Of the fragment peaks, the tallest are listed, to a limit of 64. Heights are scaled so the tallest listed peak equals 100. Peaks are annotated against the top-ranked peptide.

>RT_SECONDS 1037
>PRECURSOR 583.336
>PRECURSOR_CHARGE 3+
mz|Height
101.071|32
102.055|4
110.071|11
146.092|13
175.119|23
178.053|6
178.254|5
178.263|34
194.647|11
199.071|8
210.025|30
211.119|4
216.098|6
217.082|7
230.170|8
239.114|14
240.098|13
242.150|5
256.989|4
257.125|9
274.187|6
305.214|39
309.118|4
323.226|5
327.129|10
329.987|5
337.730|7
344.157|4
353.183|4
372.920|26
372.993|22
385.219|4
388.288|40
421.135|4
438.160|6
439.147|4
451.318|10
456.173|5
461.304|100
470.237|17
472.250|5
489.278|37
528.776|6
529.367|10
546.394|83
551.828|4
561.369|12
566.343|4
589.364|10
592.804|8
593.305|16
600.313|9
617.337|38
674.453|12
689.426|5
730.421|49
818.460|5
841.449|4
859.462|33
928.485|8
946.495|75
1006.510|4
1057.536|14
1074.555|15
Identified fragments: y1 at 175.119 | y2 at 274.187 | y4 at 489.278 | y5 at 617.337 | y6 at 730.421 | y7 at 859.462 | y8 at 946.495 | y9 at 1074.555 | b2 at 546.394 | b3 at 674.453 | b3^2 at 337.730 | b7^2 at 566.343 | y3-17 at 385.219 | y4-17 at 472.250 | y5-17 at 600.313 | y7-18 at 841.449 | y8-18 at 928.485 | y9-17 at 1057.536 | y9-18^2 at 528.776 | y10-18^2 at 592.804 | b2-17 at 529.367 | int. SE-18 at 199.071 | int. QS at 216.098 | int. SE at 217.082 | int. LQ at 242.150 | int. QQ at 257.125 | int. QQS at 344.157 | int. K(tmtpro)Q at 561.369 | int. K(tmtpro)QQ at 689.426 | immonium Q at 101.071 | immonium E at 102.055 | tag ion at 305.214
Top candidate: LK(tmtpro)QQSELQSQVR
Probability correct: 99%
Chemical formula: C68[13C]7H131N21[15N]2O24; Calculated monoisotopic mass: 1746.9913 Da; Matched intensity: 56%; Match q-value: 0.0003; Protein: LIM and SH3 domain protein 1 (Lasp1, Q61792); Species: Mus musculus; Neutral mass: 1746.986 Da; Order taken from the database: L1-K2, S9-Q10

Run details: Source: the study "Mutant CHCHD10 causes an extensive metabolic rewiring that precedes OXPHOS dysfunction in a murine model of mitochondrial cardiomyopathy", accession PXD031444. Organism of origin: Mus musculus. Recorded for this sample: material: heart. The digest was prepared with trypsin. Fragmentation was carried out by HCD, with Orbitrap Fusion Lumos as the instrument.